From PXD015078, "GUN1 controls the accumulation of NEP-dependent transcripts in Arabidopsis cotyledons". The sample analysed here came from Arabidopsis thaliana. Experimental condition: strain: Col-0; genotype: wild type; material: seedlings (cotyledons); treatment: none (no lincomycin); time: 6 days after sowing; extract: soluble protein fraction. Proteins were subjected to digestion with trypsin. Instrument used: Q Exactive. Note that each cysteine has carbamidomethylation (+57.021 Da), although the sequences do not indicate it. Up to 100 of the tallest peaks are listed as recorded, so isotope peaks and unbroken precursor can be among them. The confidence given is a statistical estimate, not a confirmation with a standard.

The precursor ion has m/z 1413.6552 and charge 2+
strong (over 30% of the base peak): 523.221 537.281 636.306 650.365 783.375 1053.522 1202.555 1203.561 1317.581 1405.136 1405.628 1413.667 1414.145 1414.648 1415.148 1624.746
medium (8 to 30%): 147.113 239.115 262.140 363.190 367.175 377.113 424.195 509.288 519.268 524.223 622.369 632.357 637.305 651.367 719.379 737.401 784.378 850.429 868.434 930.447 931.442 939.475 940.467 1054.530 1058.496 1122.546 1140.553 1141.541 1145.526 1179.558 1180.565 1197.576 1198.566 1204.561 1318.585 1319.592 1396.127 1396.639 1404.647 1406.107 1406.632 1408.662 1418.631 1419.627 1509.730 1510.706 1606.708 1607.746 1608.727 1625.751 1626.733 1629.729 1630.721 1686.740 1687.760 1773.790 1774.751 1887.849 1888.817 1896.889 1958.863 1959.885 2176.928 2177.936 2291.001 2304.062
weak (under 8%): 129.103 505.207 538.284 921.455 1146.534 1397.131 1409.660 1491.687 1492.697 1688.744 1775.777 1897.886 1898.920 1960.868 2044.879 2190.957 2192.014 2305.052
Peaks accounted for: y1-H2O 129.10, y1 147.11, b2 239.12, y2 262.14, y3 363.19, b4 367.18, int CTD 377.11, b5 424.20, y4-H2O 505.21, a6 509.29, b6-H2O 519.27, y4 523.22, y4 isotope 524.22, b6 537.28, b6 isotope 538.28, a7 622.37, b7-H2O 632.36, y5 636.31, y5 isotope 637.31, b7 650.37, b7 isotope 651.37, b8-H2O 719.38, b8 737.40, y6 783.38, y6 isotope 784.38, b9-H2O 850.43, b9 868.43, b10-H2O 921.46, y7 930.45, y7 isotope 931.44, b10 939.48, b11 1053.52, b11 isotope 1054.53, y8 1058.50, b12-H2O 1122.55, b12 1140.55, y9 1145.53, y9 isotope 1146.53, b13-H2O 1179.56, b13-H2O isotope 1180.57, b13 1197.58, y10 1202.56, y10 isotope 1203.56, y10 2nd isotope 1204.56, y11 1317.58, y11 isotope 1318.59, y11 2nd isotope 1319.59, precursor-H2O 2+ 1404.65, precursor-NH3 2+ 1405.14, precursor-NH3 2+ isotope 1405.63, b15 1408.66, b15 isotope 1409.66, y12 1418.63, y12 isotope 1419.63, b16-H2O 1491.69, b16-H2O isotope 1492.70, b16 1509.73, b17-H2O 1606.71, b17-NH3 1607.75, b17 1624.75, b17 isotope 1625.75, y14 1629.73, y14 isotope 1630.72, y15 1686.74, y16 1773.79, y17 1887.85, b20 1896.89, b20 isotope 1897.89, y18 1958.86, y20 2176.93, y20 isotope 2177.94, b22 2190.96, b23 2304.06, b23 isotope 2305.05
Leading candidate: HTGAGILSMANSGPNTN(+0.98)GSQFFICTDK [0.99]
PTMs: deamidation on N17 | Chemical formula: C119H184N34O42S2 | Calculated mass: 2825.2749 Da | Error: +7.4 ppm | Explained intensity: 75% | Bonds covered: 23 of 26 | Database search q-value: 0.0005 | Protein match: Peptidyl-prolyl cis-trans isomerase CYP18-4 (CYP18-4, Q42406) | Order not shown by the fragments: H1-T2, G3-A4, P14-N15